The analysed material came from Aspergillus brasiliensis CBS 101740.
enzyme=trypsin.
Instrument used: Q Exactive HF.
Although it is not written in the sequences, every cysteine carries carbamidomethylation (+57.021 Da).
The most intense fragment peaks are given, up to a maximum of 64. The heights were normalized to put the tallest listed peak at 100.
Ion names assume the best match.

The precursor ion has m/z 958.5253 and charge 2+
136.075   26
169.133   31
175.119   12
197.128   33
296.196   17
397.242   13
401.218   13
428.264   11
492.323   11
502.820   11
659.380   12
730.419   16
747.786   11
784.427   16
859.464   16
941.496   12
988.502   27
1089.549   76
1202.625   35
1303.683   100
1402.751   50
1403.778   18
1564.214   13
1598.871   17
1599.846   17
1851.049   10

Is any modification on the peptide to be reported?
No reportable modification.

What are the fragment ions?
175.119 y1 +R, 659.380 y6, 730.419 y7 +A, 859.464 y8 +E, 988.502 y9 +E, 1089.549 y10 +T, 1202.625 y11 +I, 1303.683 y12 +T, 1402.751 y13 +V, 1598.871 y15 +PV, 169.133 int PV-CO, 197.128 int PV, 296.196 int PVV, 397.242 int PVVT, 401.218 int GFPV

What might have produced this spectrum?
  IGFPVVTITEEAGQLSVR - 99%

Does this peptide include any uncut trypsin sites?
None present.